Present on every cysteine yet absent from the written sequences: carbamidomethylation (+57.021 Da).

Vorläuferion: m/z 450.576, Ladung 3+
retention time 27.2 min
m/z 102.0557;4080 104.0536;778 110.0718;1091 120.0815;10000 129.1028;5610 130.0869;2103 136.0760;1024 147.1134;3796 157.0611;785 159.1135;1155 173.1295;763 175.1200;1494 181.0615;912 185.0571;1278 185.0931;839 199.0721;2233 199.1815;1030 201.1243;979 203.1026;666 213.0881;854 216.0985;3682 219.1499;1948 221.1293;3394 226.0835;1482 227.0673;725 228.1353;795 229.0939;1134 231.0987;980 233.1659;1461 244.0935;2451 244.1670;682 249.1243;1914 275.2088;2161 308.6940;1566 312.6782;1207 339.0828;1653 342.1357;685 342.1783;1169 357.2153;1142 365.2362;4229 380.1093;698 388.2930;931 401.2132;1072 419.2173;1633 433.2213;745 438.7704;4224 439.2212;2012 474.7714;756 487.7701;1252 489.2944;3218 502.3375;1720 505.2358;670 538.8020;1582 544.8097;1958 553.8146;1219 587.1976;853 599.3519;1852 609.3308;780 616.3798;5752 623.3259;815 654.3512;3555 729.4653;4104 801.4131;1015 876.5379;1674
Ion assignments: y1 at 147.1134; y2 at 275.2088; y3 at 388.2930; y4 at 502.3375; y5 at 616.3798; y5^2+ at 308.6940; y6 at 729.4653; y6^2+ at 365.2362; y7 at 876.5379; y7^2+ at 438.7704; y8^2+ at 489.2944; y9^2+ at 553.8146; b2 at 244.0935; y1-18 at 129.1028; y1-17 at 130.0869; y5-17 at 599.3519; y9-18^2+ at 544.8097; y10-18^2+ at 609.3308; b2-18 at 226.0835; b2-17 at 227.0673; a2 at 216.0985; internal ET-28 at 203.1026; internal ET-18 at 213.0881; internal TF-28 at 221.1293; internal IN at 228.1353; internal NN at 229.0939; internal ET at 231.0987; internal TF at 249.1243; internal INN at 342.1783; immonium E at 102.0557; immonium F at 120.0815
Shortlist:
  NEETFINNLKK (99%)
Elemental formula: C59H96N16O20; From protein: Unconventional myosin-Ib (MYO1B, O43795); Taxon: Homo sapiens; Measured neutral mass: 1348.706 Da; Residues the ladder does not order: N1-E2

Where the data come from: Organism: Homo sapiens. The fragmentation method was HCD.